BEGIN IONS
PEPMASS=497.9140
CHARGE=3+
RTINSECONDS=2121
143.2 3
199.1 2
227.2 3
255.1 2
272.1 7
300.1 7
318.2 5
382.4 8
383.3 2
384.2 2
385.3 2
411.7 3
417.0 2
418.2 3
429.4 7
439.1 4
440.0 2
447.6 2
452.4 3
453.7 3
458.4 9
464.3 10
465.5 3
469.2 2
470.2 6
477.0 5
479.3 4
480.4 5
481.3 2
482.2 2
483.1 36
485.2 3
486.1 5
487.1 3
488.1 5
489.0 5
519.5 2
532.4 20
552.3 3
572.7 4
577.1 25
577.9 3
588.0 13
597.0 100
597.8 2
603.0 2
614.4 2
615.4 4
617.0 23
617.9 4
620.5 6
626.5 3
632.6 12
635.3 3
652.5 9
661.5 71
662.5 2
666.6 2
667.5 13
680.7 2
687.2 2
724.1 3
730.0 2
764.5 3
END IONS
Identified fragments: [(143.2, "a1"), (272.1, "a2"), (300.1, "b2"), (318.2, "y5²⁺"), (532.4, "y8²⁺"), (588.0, "y9-H2O²⁺"), (597.0, "y9²⁺"), (615.4, "b4"), (635.3, "y5"), (652.5, "y10-H2O²⁺"), (661.5, "y10²⁺"), (764.5, "y6")]
Top candidate: (cam)-LEEWIEMSNRK
Probability: 0.80
Other possibilities: other (confidence 0.20)

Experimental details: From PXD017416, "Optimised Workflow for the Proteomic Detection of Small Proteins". The sample was taken from Bacillus subtilis subsp. subtilis str. 168. The sample: strain: 168 trp+; material: cells (intracellular proteins); extract: Lys-C digest; method: LTQ Orbitrap Elite, CID. These are CID spectra. The fragment scans are low resolution (about ±0.5 m/z).